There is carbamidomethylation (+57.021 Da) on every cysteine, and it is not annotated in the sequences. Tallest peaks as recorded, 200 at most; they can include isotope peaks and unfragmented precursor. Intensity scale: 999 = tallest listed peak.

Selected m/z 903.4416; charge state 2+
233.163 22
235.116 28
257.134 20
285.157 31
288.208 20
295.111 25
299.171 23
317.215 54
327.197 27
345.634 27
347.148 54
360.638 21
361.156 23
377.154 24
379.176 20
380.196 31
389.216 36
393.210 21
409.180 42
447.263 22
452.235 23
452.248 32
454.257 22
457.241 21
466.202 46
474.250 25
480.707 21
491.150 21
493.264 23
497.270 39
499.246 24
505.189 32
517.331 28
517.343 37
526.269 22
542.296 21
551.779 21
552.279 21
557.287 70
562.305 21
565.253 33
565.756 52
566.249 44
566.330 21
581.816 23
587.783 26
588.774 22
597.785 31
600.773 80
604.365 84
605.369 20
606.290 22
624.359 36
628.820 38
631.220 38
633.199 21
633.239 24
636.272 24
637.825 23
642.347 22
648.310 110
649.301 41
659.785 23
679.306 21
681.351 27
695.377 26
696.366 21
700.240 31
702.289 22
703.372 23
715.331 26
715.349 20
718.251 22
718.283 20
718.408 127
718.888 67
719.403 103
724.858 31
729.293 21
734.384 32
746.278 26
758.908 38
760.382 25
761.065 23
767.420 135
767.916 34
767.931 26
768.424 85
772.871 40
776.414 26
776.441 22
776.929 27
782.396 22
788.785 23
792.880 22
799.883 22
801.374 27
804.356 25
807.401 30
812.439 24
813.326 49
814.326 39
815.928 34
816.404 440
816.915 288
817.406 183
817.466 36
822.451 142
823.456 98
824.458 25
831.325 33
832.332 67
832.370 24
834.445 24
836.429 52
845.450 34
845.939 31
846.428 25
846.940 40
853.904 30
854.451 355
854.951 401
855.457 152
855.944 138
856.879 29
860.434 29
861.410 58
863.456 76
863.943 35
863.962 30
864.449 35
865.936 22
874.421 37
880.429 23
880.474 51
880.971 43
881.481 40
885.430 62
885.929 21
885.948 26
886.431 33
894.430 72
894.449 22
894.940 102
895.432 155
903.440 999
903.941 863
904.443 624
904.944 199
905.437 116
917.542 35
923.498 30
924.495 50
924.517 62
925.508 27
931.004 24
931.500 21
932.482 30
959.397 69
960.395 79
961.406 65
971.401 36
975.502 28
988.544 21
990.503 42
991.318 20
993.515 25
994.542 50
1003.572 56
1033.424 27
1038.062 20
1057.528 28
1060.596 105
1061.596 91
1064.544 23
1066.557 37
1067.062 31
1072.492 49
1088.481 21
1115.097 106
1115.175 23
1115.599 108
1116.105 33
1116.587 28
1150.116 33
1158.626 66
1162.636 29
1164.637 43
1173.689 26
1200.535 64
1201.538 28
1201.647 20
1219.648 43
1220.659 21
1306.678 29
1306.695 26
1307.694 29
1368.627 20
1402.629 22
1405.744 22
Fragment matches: y3 (317.215) | b4 (409.180) | b5 (466.202) | y5 (517.331) | y6 (604.365) | y6 isotope (605.369) | b6 (633.199) | b13-H2O++ (636.272) | b7-H3PO4 (648.310) | a7 (718.283) | y7 (718.408) | y15-H3PO4++ (718.888) | b16-H3PO4++ (724.858) | b7 (746.278) | y16-H3PO4++ (767.420) | y16-H3PO4++ isotope (767.916) | y16-H2O++ (807.401) | y16++ (816.404) | y8 (817.466) | parent-H3PO4++ (854.451) | parent-H3PO4++ isotope (854.951) | parent-H3PO4++ 2nd isotope (855.457) | parent-H2O++ (894.430) | parent-NH3++ (894.940) | parent++ (903.440) | parent++ isotope (903.941) | parent++ 2nd isotope (904.443) | parent++ 3rd isotope (904.944) | b10-H2O (971.401) | b11-H3PO4 (990.503) | y10 (1003.572) | y11 (1060.596) | y11 isotope (1061.596) | b11 (1088.481) | y12 (1173.689) | b14 (1402.629)
Interpretation: SSPHGS[Phospho]LGSVVNSLSGLK
Conf.: 0.99
Calculated mass: 1804.8720 Da; Share of listed intensity explained: 47%; Cleavages seen: 12 of 17; From protein: DENN domain-containing protein 4C (DENND4C, Q5VZ89); Location: 1332-1349; Species: Homo sapiens; Residues the ladder does not order: P3-H4, S9-V10, G16-K18

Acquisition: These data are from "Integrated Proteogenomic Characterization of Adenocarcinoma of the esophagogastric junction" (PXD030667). Organism of origin: Homo sapiens. Digestion was done with trypsin. MS/MS acquired on autoflex.